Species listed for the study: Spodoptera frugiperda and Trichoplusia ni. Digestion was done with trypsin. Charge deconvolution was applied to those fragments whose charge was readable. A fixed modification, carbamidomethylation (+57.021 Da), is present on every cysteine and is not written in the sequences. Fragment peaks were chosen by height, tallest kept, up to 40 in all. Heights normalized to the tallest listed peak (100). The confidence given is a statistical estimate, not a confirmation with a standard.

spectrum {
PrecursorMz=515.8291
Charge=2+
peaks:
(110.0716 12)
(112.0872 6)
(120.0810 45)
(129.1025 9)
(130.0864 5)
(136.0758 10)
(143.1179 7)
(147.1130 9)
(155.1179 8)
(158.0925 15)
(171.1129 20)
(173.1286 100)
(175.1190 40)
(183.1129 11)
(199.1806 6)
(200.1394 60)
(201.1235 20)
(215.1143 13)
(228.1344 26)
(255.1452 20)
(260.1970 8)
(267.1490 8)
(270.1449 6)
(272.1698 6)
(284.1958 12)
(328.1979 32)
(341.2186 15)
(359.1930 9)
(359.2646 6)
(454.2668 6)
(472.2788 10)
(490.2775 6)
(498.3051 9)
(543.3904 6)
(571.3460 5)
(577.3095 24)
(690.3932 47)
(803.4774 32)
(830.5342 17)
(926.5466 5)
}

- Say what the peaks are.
  129.10 = y1-H2O, 130.09 = y1-NH3, 147.11 = y1, 173.13 = a2, 183.11 = b2-H2O, 201.12 = b2, 260.20 = y2, 270.14 = b3-H2O, 284.20 = int(ALV), 359.19 = int(SSLA), 359.26 = y3, 543.39 = y5, 830.53 = y8

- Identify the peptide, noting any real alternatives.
    SLSSLALVIK (confidence 99%)

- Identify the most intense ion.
  m/z 173.1286: a2, the first 2 residues (SL), charge 1+, minus CO.